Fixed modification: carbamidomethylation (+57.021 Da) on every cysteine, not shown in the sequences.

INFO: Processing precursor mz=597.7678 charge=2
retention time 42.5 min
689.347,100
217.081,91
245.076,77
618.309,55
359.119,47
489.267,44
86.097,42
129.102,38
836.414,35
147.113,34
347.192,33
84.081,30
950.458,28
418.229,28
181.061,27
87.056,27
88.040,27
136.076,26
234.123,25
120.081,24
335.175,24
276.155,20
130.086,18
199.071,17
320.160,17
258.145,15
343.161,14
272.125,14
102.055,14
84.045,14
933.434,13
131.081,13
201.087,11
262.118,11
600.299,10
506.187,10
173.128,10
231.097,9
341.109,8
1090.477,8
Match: DENFAEAAAEK (confidence 0.99)
PTMs: none
Calculated monoisotopic mass: 1193.5200 Da
Mass error: +0.8 ppm
Matched intensity: 83%
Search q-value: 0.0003
Protein's organism: Segatella baroniae
Order not fixed by the main ion series: D1-E2
Fragment matches:
689.347: y7
217.081: a2
245.076: b2
618.309: y6
359.119: b3
489.267: y5
129.102: y1-H2O
836.414: y8
147.113: y1
347.192: y3
84.081: imm(K-NH3)
950.458: y9
418.229: y4
87.056: imm(N)
88.040: a1
234.123: int(NF-CO)
120.081: imm(F)
276.155: y2
130.086: y1-NH3
258.145: y2-H2O
343.161: int(AEAA)
272.125: int(AEA)
102.055: imm(E)
84.045: imm(E-H2O)
933.434: y9-NH3
201.087: int(AE)
262.118: int(NF)
600.299: y6-H2O
506.187: b4
341.109: b3-H2O

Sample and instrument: Origin (species): Segatella baroniae B14. Conditions of this sample: strain: B14; material: cells; medium: M2-B. The peptides result from digestion with trypsin. Acquired on Q Exactive HF with HCD.